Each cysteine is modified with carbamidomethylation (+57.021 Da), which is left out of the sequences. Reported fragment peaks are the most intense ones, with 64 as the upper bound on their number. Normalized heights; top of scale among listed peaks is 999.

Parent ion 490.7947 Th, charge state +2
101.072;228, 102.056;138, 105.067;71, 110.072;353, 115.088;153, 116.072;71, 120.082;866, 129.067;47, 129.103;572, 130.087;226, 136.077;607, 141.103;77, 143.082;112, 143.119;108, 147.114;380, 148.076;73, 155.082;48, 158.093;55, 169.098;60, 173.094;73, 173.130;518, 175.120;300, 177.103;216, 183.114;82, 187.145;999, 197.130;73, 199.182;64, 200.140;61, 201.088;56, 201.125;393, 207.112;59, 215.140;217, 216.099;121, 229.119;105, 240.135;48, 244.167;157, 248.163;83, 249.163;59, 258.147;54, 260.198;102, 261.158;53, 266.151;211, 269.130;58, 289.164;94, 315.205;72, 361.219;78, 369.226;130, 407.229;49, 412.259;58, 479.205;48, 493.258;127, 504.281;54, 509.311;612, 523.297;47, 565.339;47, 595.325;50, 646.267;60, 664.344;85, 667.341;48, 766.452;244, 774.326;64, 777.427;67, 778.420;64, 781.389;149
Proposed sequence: TLSGIPPAPK (prob. 99%)
Modifications: none; Molecular formula: C45H77N11O13; Explained intensity: 37%; Cleavages seen: 6 of 9; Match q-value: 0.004; Source protein: Heat shock protein SSC1, mitochondrial (SSC1, P83784); Taxon: Candida albicans; Measured neutral mass: 979.575 Da; Order not shown by the fragments: T1-L2, S3-I5
Assigned peaks:
101.072;228 none, 102.056;138 none, 105.067;71 none, 110.072;353 none, 115.088;153 none, 116.072;71 none, 120.082;866 none, 129.067;47 none, 129.103;572 y1-H2O, 130.087;226 y1-NH3, 136.077;607 none, 141.103;77 none, 143.082;112 none, 143.119;108 none, 147.114;380 y1, 148.076;73 none, 155.082;48 none, 158.093;55 none, 169.098;60 none, 173.094;73 none, 173.130;518 none, 175.120;300 none, 177.103;216 none, 183.114;82 none, 187.145;999 a2, 197.130;73 b2-H2O, 199.182;64 none, 200.140;61 none, 201.088;56 none, 201.125;393 none, 207.112;59 none, 215.140;217 b2, 216.099;121 none, 229.119;105 none, 240.135;48 int LSG-H2O, 244.167;157 y2, 248.163;83 none, 249.163;59 none, 258.147;54 int LSG, 260.198;102 none, 261.158;53 none, 266.151;211 int PPA, 269.130;58 none, 289.164;94 none, 315.205;72 y3, 361.219;78 none, 369.226;130 none, 407.229;49 none, 412.259;58 y4, 479.205;48 none, 493.258;127 none, 504.281;54 none, 509.311;612 y5, 523.297;47 none, 565.339;47 none, 595.325;50 none, 646.267;60 none, 664.344;85 none, 667.341;48 none, 766.452;244 y8, 774.326;64 none, 777.427;67 none, 778.420;64 none, 781.389;149 none

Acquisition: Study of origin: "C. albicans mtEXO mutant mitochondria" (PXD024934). The sample originates from Candida albicans. Sample details: material: isolated mitochondria; extract: FASP trypsin digest. Peptides were produced with trypsin as the protease. Instrument: LTQ Orbitrap Elite; fragmentation: HCD.